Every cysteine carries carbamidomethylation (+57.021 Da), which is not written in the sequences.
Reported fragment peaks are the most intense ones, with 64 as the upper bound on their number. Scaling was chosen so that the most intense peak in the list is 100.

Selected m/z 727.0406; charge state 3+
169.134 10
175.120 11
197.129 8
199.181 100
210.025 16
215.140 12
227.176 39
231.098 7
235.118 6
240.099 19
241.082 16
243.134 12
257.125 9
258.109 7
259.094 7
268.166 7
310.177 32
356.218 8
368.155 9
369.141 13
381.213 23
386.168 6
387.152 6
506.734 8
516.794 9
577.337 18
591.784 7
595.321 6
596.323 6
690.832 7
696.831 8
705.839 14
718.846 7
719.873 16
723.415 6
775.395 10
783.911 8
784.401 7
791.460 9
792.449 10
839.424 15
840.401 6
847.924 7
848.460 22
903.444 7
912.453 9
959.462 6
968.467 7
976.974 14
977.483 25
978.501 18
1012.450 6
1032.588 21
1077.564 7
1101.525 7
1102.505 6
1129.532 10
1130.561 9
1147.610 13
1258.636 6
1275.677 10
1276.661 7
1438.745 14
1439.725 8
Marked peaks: 310.18 [y2 +YK], 381.21 [y3 +A], 577.34 [y5 +PV], 1032.59 [y9], 516.79 [y9++], 1147.61 [y10 +D], 1275.68 [y11 +Q], 1438.75 [y12 +Y], 719.87 [y12++], 783.91 [y13++ +Q], 847.92 [y14++ +Q], 912.45 [y15++ +E], 976.97 [y16++ +E], 227.18 [b2 +LL], 356.22 [b3 +E], 1258.64 [y11-NH3], 775.40 [y13-NH3++], 839.42 [y14-NH3++], 903.44 [y15-H2O++], 968.47 [y16-NH3++], 1129.53 [b9-H2O], 199.18 [a2], 169.13 [int PV-CO], 197.13 [int PV], 215.14 [int LE-CO], 231.10 [int EE-CO], 240.10 [int EQ-H2O], 241.08 [int EE-H2O], 243.13 [int LE], 257.13 [int QQ], 258.11 [int EQ], 259.09 [int EE], 268.17 [int PVA], 368.16 [int EQQ-H2O], 369.14 [int EEQ-H2O], 386.17 [int EQQ], 387.15 [int EEQ], 977.48 [y16++ 13C]
Ranked matches:
#1 LLEEQQYQDGERLPVAYK	almost certain, 99%
Mods: none
Molecular formula: C97H151N25O32
Mass error: +2.0 ppm
From protein: Beta'-coat protein (BN1205_062230, V5B518)
Protein's organism: Toxoplasma gondii
Measured neutral mass: 2178.100 Da
Residues whose order the peaks leave open: G10-L13, P14-V15, Y17-K18

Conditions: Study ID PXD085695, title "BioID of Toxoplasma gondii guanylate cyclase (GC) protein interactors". This one is from Toxoplasma gondii RH. Conditions of this sample: strain: RH; material: tachyzoites (purified from human foreskin fibroblasts); treatment: biotin 160 µM; time: 18 h; medium: D10 medium on human foreskin fibroblasts; extract: streptavidin pull-down of biotinylated proteins, on-bead trypsin digest. Proteins were subjected to digestion with trypsin. The data come from Q Exactive.